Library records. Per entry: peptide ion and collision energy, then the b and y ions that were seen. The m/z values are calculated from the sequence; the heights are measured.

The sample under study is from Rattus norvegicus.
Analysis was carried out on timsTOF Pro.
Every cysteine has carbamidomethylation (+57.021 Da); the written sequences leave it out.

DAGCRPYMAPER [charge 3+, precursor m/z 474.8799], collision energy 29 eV
401.214=56.2 [y3] 472.251=55.5 [y4] 476.194=100.0 [b8++] 590.273=71.9 [y9++] 603.292=30.1 [y5] 618.784=91.1 [y10++]
654.303=39.0 [y11++] 766.355=46.6 [y6] 820.341=46.6 [b7] 863.408=59.6 [y7] 951.381=30.1 [b8]

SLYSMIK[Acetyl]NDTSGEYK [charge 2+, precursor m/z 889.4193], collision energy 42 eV
201.123=8.0 [b2] 310.176=40.7 [y2] 364.187=100.0 [b3] 439.219=38.0 [y3] 451.219=64.6 [b4] 496.240=60.0 [y4]
582.259=96.7 [b5] 583.272=70.7 [y5] 684.320=26.7 [y6] 695.343=38.0 [b6] 799.347=72.7 [y7] 865.449=43.3 [b7]
913.390=73.3 [y8] 979.492=25.3 [b8] 1083.495=95.3 [y9] 1094.519=50.7 [b9] 1195.566=8.7 [b10] 1196.579=36.7 [y10]
1327.620=19.3 [y11] 1414.652=32.0 [y12] 1468.662=29.3 [b13] 1577.715=28.7 [y13]

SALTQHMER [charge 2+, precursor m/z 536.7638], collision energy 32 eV
272.160=57.5 [b3] 435.202=52.5 [y3] 572.261=36.2 [y4] 700.320=48.9 [y5] 801.367=100.0 [y6] 914.451=23.4 [y7]

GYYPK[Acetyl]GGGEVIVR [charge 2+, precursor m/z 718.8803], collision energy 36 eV
221.092=33.2 [b2] 274.187=37.5 [y2] 384.155=59.6 [b3] 387.271=11.5 [y3] 486.340=42.8 [y4] 615.382=35.6 [y5]
651.314=18.3 [b5] 672.404=36.1 [y6] 708.335=20.7 [b6] 729.425=49.5 [y7] 786.447=100.0 [y8] 951.421=16.8 [b9]
956.552=50.0 [y9] 1050.489=39.9 [b10] 1053.605=46.6 [y10] 1216.668=5.3 [y11] 1262.642=28.4 [b12]

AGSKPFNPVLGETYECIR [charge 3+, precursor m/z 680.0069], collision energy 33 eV
400.208=100.0 [b8++] 702.357=79.2 [b7] 740.340=39.2 [y5] 898.478=58.4 [b9] 970.430=30.4 [y7] 1027.451=32.8 [y8]
1298.674=8.0 [b13]

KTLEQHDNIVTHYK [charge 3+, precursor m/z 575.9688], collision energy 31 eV
310.176=57.4 [y2] 426.714=43.5 [b7++] 437.743=100.0 [y7++] 472.277=33.3 [b4] 483.736=59.3 [b8++] 495.256=59.3 [y8++]
548.283=55.6 [y4] 600.335=38.9 [b5] 627.815=97.2 [y10++] 647.351=60.2 [y5] 692.336=64.8 [y11++] 737.394=61.1 [b6]
748.878=59.3 [y12++] 760.435=52.8 [y6] 799.402=80.6 [y13++] 874.478=62.1 [y7] 989.505=56.5 [y8]

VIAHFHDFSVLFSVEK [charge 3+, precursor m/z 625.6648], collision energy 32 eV
410.709=68.9 [b7++] 462.256=35.6 [y4] 484.243=72.7 [b8++] 527.759=87.1 [b9++] 568.324=99.2 [b5] 577.293=70.5 [b10++]
609.324=42.4 [y5] 633.835=78.8 [b11++] 705.383=56.8 [b6] 722.408=47.7 [y6] 727.869=37.9 [y12++] 796.399=100.0 [y13++]
820.410=45.5 [b7] 821.477=50.8 [y7] 831.917=59.1 [y14++] 888.459=53.8 [y15++] 908.509=39.4 [y8] 967.478=6.8 [b8]
1055.577=18.2 [y9] 1153.579=37.9 [b10] 1170.604=49.2 [y10] 1307.663=30.3 [y11]

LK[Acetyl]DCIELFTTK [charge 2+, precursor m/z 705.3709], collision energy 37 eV
248.160=25.5 [y2] 284.197=37.9 [b2] 349.208=61.4 [y3] 399.224=66.9 [b3] 496.277=53.1 [y4] 559.254=17.2 [b4]
609.361=100.0 [y5] 738.403=46.9 [y6] 801.381=55.9 [b6] 851.487=44.1 [y7] 914.465=44.8 [b7] 1011.518=77.2 [y8]
1061.534=35.2 [b8] 1126.545=47.6 [y9] 1296.650=6.9 [y10]

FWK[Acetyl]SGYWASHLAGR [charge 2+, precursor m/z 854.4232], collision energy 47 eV
303.178=96.0 [y3] 334.155=58.0 [b2] 416.262=72.0 [y4] 504.261=47.0 [b3] 553.320=100.0 [y5] 591.293=79.0 [b4]
640.353=90.0 [y6] 648.314=60.0 [b5] 711.390=44.0 [y7] 811.377=22.0 [b6] 897.469=97.0 [y8] 997.457=38.0 [b7]
1060.532=11.0 [y9] 1117.554=62.0 [y10] 1204.586=10.0 [y11] 1374.691=50.0 [y12]

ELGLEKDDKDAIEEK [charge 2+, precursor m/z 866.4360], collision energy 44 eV
300.155=70.0 [b3] 405.198=56.7 [y3] 518.282=65.6 [y4] 589.319=58.9 [y5] 704.346=100.0 [y6] 900.431=42.2 [b8]
947.468=68.9 [y8] 1062.495=71.1 [y9] 1190.590=75.5 [y10] 1319.633=21.1 [y11] 1327.674=25.6 [b12]

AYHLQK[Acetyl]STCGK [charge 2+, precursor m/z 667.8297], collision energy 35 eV
204.134=5.3 [y2] 364.165=63.7 [y3] 372.167=77.2 [b3] 465.213=40.9 [y4] 485.251=46.2 [b4] 552.245=34.5 [y5]
613.309=38.6 [b5] 722.350=67.2 [y6] 783.415=24.0 [b6] 850.409=100.0 [y7] 870.447=26.9 [b7] 963.493=57.3 [y8]
971.495=6.4 [b8] 1100.552=17.0 [y9] 1131.525=15.8 [b9]

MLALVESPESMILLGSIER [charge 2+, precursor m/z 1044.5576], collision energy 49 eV
316.169=50.0 [b3] 528.321=81.4 [b5] 561.299=100.0 [y5] 657.364=62.8 [b6] 744.396=57.0 [b7] 787.467=37.2 [y7]
900.551=54.6 [y8]